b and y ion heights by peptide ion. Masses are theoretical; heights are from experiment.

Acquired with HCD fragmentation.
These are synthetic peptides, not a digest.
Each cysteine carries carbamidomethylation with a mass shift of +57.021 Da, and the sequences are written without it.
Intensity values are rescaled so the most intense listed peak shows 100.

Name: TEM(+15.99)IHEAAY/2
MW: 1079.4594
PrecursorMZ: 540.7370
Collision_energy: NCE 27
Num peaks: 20
182.0812 100 y1+
231.0975 28 b2+
253.1183 32 y2+
314.6416 1 b5++
324.1554 1 y3+
378.1329 8 b3+
379.1629 15 b6++
414.6815 33 b7++
450.2000 14 b8++
453.1980 1 y4+
490.2131 3 y8++
491.2170 3 b4+
590.2569 12 y5+
628.2759 7 b5+
703.3409 9 y6+
757.3185 15 b6+
828.3557 47 b7+
850.3763 42 y7+
899.3928 71 b8+
979.4189 7 y8+

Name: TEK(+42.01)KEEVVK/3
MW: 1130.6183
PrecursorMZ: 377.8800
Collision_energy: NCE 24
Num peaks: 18
147.1128 19 y1+
231.0975 13 b2+
246.1812 9 y2+
265.1526 1 b4++
329.6740 1 b5++
345.2496 5 y3+
366.2185 8 y6++
394.1953 2 b6++
401.2031 2 b3+
443.7295 3 b7++
451.2713 100 y7++
474.2922 6 y4+
515.7926 28 y8++
529.2980 1 b4+
603.3348 7 y5+
731.4298 5 y6+
787.3832 2 b6+
886.4517 2 b7+

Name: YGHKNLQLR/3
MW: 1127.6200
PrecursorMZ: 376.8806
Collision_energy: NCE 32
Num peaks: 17
175.1190 70 y1+
221.0921 11 b2+
265.1765 3 y4++
288.2030 100 y2+
300.6481 6 b5++
357.1901 6 b6++
358.1510 18 b3+
386.2454 18 y6++
416.2616 87 y3+
454.7749 42 y7++
483.2856 42 y8++
486.2459 7 b4+
529.3456 52 y4+
600.2889 7 b5+
643.3886 91 y5+
713.3729 2 b6+
771.4835 83 y6+

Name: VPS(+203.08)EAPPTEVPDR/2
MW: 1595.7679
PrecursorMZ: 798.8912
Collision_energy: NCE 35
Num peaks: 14
175.1190 13 y1+
197.1284 9 b2+
387.1987 14 y3+
407.2087 6 y7++
455.7351 47 y8++
486.2671 16 y4+
491.2536 1 y9++
615.3097 3 y5+
716.3574 3 y6+
813.4101 21 y7+
910.4629 100 y8+
981.5000 26 y9+
1110.5426 8 y10+
1400.6539 1 y11+

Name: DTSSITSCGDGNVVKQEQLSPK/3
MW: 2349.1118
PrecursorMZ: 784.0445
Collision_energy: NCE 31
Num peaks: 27
147.1128 18 y1+
217.0819 53 b2+
244.1656 73 y2+
304.1139 5 b3+
331.1976 38 y3+
391.1460 9 b4+
444.2816 7 y4+
479.2718 15 y8++
504.2300 7 b5+
572.3402 7 y5+
605.2777 5 b6+
663.8724 16 y12++
701.3828 11 y6+
721.3859 5 y13++
749.8966 24 y14++
829.4414 16 y7+
829.9120 35 y15++
873.4280 56 y16++
923.9518 100 y17++
957.5364 25 y8+
980.4938 22 y18++
1024.0099 15 y19++
1056.6047 22 y9+
1067.5259 15 y20++
1326.7375 9 y12+
1441.7645 4 y13+
1498.7860 5 y14+

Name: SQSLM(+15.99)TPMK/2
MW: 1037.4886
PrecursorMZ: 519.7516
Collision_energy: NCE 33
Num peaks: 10
147.1128 30 y1+
216.0979 59 b2+
278.1533 4 y2+
303.1299 9 b3+
375.2061 43 y3+
476.2537 19 y4+
623.2891 24 y5+
664.2971 9 b6+
736.3732 21 y6+
823.4052 100 y7+

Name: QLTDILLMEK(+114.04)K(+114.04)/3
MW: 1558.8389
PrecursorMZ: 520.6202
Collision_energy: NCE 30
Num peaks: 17
242.1499 11 b2+
252.1505 1 y2++
261.1557 32 y1+
316.6718 1 y3++
343.1976 4 b3+
382.1920 15 y4++
438.7340 5 y5++
458.2245 25 b4+
495.2761 2 y6++
503.2936 61 y2+
571.3086 61 b5+
632.3362 45 y3+
684.3926 52 b6+
763.3767 100 y4+
797.4767 12 b7+
876.4608 45 y5+
989.5448 6 y6+

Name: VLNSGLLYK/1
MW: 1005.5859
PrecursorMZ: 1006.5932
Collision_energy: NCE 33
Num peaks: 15
147.1128 36 y1+
213.1598 35 b2+
310.1761 88 y2+
327.2027 28 b3+
414.2347 10 b4+
423.2602 94 y3+
471.2562 100 b5+
536.3442 36 y4+
584.3402 89 b6+
593.3657 46 y5+
680.3978 92 y6+
697.4243 26 b7+
794.4407 49 y7+
860.4876 6 b8+
907.5247 20 y8+

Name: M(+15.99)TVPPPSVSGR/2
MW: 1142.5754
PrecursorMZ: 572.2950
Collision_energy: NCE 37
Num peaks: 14
175.1190 4 y1+
249.0903 33 b2+
301.6665 5 y6++
319.1725 2 y3+
348.1588 13 b3+
350.1928 22 y7++
398.7192 11 y8++
418.2408 1 y4+
505.2729 3 y5+
602.3256 19 y6+
699.3784 19 y7+
796.4312 100 y8+
895.4996 6 y9+
996.5472 1 y10+

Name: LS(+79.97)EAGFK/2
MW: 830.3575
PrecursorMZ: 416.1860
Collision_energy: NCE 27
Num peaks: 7
147.1128 41 y1+
281.0897 13 b2+
294.1812 31 y2+
351.2027 54 y3+
422.2398 100 y4+
551.2824 42 y5+
718.2808 68 y6+

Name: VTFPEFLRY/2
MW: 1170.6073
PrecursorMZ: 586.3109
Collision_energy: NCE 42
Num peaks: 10
182.0812 2 y1+
201.1234 20 b2+
338.1823 12 y2+
412.7187 14 y6++
451.2664 13 y3+
598.3348 76 y4+
727.3774 67 y5+
824.4301 100 y6+
971.4985 18 y7+
1072.5463 6 y8+